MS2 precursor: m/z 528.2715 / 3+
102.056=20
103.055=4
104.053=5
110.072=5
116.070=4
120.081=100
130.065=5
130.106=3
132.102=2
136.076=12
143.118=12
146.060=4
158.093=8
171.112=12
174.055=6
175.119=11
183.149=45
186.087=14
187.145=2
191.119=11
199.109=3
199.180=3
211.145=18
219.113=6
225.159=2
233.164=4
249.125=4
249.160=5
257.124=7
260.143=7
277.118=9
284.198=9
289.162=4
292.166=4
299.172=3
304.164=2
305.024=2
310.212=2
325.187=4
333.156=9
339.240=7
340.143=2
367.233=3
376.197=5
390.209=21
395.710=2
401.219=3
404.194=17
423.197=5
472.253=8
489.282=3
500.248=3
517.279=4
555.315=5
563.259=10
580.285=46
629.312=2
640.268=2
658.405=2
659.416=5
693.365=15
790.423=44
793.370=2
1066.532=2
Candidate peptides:
1. FANAIFEPLW(+3.99)TNR 90%
Elemental formula: C74H107N19O20
Calculated mass: 1581.7940 Da
Share of listed intensity explained: 73%
Cleavages seen: 10 of 12
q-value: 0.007
Protein: Glucose-6-phosphate 1-dehydrogenase (zwf, P54547)
Position in protein: 194-206
Precursor neutral mass: 1581.793 Da
Fragment ions: 120.081 = F immonium | 580.285 = y4 | 183.149 = internal PL-28 | 790.423 = y6 | 390.209 = y3 | 102.056 = E immonium | 211.145 = internal PL | 404.194 = b4 | 693.365 = y5 | 186.087 = internal AN | 191.119 = a2 | 175.119 = y1 | 563.259 = y4-17 | 333.156 = b3 | 277.118 = internal FE | 158.093 = y1-17 | 257.124 = internal ANA | 219.113 = b2 | 376.197 = a4 | 517.279 = b5 | 249.125 = internal FE-28 | 289.162 = y2 | 401.219 = internal PLW(+3.99) | 500.248 = b5-17 | 299.172 = internal NAI | 489.282 = a5 | 304.164 = internal LW(+3.99) | 1066.532 = y8 | 395.710 = y6^2+

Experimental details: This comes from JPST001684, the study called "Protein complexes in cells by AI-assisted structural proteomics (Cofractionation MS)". Organism of origin: Bacillus subtilis subsp. subtilis str. 168. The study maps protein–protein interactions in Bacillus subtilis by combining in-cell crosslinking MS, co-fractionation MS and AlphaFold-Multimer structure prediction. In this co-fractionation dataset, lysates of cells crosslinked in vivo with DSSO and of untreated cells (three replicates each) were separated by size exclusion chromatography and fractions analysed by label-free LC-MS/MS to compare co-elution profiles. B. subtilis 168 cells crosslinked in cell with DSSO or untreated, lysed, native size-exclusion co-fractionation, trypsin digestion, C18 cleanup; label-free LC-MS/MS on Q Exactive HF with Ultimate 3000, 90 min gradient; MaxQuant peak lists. Conditions of this sample: strain: 168. Protease for the digest: trypsin.